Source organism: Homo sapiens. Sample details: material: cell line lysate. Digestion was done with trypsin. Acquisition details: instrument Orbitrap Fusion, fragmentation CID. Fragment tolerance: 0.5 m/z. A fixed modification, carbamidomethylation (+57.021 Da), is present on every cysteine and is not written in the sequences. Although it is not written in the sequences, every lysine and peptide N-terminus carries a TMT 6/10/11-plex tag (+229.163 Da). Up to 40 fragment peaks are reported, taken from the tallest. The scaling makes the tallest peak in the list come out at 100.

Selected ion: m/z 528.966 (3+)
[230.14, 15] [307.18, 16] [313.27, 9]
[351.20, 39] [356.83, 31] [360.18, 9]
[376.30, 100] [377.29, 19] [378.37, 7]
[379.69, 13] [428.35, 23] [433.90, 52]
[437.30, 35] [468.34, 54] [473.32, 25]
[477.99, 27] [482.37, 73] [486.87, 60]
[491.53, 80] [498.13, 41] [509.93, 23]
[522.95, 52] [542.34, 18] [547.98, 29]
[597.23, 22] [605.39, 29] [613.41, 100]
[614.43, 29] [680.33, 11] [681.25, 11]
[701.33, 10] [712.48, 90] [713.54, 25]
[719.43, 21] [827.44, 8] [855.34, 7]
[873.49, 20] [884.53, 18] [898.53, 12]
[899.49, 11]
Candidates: unassigned
Measured neutral mass: 1583.876 Da